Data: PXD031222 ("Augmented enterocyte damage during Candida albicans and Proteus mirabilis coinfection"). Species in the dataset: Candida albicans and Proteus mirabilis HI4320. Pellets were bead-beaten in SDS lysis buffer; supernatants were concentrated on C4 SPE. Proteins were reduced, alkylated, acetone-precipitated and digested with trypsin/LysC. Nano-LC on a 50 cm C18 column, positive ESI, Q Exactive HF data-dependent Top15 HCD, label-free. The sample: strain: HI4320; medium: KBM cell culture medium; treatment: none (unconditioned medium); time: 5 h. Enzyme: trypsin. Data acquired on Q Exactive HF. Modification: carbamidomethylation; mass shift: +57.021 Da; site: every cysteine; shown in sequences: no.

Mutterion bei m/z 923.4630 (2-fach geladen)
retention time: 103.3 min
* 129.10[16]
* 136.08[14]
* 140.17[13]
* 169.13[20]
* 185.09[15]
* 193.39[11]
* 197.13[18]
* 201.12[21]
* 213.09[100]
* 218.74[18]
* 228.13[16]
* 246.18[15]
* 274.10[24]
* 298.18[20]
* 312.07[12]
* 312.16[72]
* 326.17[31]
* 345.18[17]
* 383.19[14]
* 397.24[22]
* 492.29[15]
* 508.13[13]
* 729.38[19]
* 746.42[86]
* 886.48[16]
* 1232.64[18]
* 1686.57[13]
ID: VPDIGADEVEVTEVM(+15.99)VK (probable)
Molecular formula: C79H132N18O30S
Theoretical neutral mass: 1844.9077 Da
Mass error: +2.0 ppm
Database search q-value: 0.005
Organism: Proteus mirabilis
Ions assigned:
m/z 129.10: y1-18
m/z 169.13: a2
m/z 197.13: b2
m/z 246.18: y2
m/z 312.16: b3
m/z 326.17: int PDI
m/z 383.19: int PDIG
m/z 492.29: y4